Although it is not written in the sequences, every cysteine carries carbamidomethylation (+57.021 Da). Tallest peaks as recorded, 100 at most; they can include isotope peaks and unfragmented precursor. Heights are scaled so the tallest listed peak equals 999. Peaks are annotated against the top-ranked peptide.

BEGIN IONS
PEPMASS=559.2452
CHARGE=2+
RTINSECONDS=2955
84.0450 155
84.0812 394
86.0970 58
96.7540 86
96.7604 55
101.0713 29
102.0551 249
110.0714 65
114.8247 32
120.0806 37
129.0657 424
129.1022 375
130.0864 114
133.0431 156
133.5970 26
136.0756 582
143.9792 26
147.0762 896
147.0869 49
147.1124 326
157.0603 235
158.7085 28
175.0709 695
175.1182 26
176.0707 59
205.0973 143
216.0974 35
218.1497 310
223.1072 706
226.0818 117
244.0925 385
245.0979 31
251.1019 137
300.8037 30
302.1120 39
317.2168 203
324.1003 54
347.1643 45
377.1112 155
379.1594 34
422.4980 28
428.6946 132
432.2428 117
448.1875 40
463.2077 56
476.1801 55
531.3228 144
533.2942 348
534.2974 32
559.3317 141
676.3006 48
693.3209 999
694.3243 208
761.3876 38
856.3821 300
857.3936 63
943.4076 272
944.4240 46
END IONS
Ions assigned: 84.0812 = Imm-K-NH3, 129.1022 = y1-H2O, 130.0864 = y1-NH3, 133.0431 = Imm-C(cam), 136.0756 = Imm-Y, 147.0762 = a2, 147.1124 = y1, 157.0603 = b2-H2O, 175.0709 = b2, 218.1497 = y2, 223.1072 = internal SY-CO, 244.0925 = b3-H2O, 245.0979 = b3-H2O 13C, 251.1019 = internal SY, 317.2168 = y3, 324.1003 = internal YC, 347.1643 = y6++, 377.1112 = internal CTD, 428.6946 = y7++, 432.2428 = y4, 463.2077 = y8-H2O++, 476.1801 = internal CTDV, 533.2942 = y5, 534.2974 = y5 13C, 676.3006 = y6-NH3, 693.3209 = y6, 694.3243 = y6 13C, 856.3821 = y7, 943.4076 = y8
Best candidate: SSSYCTDVAK
Confidence: high, 99%
Next best: none
Modifications: only the fixed ones
Elemental formula: C45H72N12O19S
Monoisotopic mass: 1116.4757 Da
Error: +0.1 ppm
Bond coverage: 8 of 9
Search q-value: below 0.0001
Measured neutral mass: 1116.476 Da

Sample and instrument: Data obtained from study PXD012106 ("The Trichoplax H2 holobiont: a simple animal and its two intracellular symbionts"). Species of origin: Trichoplax sp. H2. Recorded for this sample: material: whole animals. The digest was prepared with trypsin. Spectra were recorded on Q Exactive using HCD fragmentation.